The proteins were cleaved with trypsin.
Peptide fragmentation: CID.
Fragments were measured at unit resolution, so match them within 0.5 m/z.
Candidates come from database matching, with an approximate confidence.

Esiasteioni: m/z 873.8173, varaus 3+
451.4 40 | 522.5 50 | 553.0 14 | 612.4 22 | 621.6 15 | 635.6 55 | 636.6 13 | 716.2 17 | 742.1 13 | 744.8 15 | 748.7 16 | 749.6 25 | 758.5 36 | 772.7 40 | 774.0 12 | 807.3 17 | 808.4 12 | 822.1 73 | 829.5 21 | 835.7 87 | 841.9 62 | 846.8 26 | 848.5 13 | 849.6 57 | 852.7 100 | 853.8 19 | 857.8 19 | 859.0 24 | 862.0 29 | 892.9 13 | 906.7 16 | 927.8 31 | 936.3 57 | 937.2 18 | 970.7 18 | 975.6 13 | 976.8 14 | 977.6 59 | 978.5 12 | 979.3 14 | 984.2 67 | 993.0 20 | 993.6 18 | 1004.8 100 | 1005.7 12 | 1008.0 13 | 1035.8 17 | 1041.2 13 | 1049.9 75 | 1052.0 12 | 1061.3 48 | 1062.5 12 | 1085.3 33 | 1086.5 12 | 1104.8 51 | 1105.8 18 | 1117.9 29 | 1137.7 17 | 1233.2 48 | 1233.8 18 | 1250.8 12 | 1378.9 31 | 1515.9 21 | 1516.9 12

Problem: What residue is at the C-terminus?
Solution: The residue is lysine (K).

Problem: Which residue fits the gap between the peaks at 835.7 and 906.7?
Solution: The residue mass of alanine (A) is 71.0, which matches the gap of 71.0.

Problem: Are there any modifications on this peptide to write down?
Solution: Yes, it has a TMTpro tag on K21.

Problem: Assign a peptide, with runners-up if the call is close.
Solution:
1. DGNVLLHEMQIQHPTASLIAK(tmtpro) (confidence 99%)

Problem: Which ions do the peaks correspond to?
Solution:
y1	451.4
y2	522.5
y3	635.6
y4	748.7
y5	835.7
y6	906.7
y8	1104.8
y8++	553.0
y9++	621.6
y11++	742.1
y14++	936.3
y15++	1004.8
y16++	1061.3
y17++	1117.9
b10	1137.7
b11	1250.8
b12	1378.9
b13	1515.9
b13++	758.5
b14++	807.3
b15++	857.8
b19++	1049.9
b20++	1085.3
b15-H2O++	848.5
b18-H2O++	984.2
b7 or b13-H2O++	749.6
y3 isotope	636.6
y8 isotope	1105.8
b13 isotope	1516.9

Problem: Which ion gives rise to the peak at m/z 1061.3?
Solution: The peak at m/z 1061.3 belongs to y16++, i.e. the last 16 residues (LHEMQIQHPTASLIAK), charge 2+.

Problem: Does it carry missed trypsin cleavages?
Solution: Zero missed sites.